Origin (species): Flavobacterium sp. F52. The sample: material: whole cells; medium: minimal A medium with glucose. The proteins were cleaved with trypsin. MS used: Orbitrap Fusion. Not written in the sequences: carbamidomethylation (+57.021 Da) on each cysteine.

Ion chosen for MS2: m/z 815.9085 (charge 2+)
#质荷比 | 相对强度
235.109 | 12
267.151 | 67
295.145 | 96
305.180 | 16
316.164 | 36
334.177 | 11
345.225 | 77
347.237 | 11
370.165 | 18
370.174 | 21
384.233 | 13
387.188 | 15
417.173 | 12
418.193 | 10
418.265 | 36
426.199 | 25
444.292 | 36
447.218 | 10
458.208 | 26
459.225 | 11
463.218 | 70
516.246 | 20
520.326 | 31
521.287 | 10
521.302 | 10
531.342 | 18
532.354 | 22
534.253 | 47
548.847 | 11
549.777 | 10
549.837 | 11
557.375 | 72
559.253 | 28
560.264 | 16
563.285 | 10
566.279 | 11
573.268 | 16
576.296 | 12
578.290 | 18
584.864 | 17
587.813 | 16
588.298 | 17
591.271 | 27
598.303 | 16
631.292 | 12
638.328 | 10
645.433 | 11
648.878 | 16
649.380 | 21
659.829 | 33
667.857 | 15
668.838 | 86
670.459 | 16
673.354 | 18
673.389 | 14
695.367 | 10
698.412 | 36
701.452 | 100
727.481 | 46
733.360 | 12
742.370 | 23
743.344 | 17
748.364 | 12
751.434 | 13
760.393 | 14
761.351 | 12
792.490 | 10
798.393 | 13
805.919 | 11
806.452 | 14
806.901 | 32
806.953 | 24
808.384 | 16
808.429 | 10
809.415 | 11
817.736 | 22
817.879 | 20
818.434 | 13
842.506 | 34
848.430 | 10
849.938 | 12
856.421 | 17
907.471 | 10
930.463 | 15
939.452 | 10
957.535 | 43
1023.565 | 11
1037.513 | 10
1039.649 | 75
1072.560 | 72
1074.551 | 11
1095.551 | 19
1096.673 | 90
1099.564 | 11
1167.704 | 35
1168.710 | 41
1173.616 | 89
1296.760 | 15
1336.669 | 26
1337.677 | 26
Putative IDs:
  FFYTDDDGLLVGLR (very strong, 99%)
Mods: none | Monoisotopic mass: 1629.8039 Da | Error: -0.9 ppm | Explained intensity: 37% | Bonds covered: 11 of 13 | Neutral mass: 1629.802 Da | Stretches of unproven order: G12-R14
Interpreted peaks: 267.151 [a2], 295.145 [b2], 345.225 [y3], 444.292 [y4], 458.208 [b3], 557.375 [y5], 559.253 [b4], 659.829 [y12-18^2+], 668.838 [y12^2+], 670.459 [y6], 727.481 [y7], 742.370 [y13^2+], 806.901 [prec-18^2+], 842.506 [y8], 957.535 [y9], 1072.560 [y10], 1173.616 [y11], 1336.669 [y12], 1337.677 [y12 13C]
Likely interfering peptide: FSVEAGPQLGILLSAK, 2+, precursor 815.46. Ions: 235.109 [b2], 305.180 [y3], 334.177 [b3], 418.265 [y4], 463.218 [b4], 534.253 [b5], 701.452 [y7], 1039.649 [y10], 1096.673 [y11], 1167.704 [y12]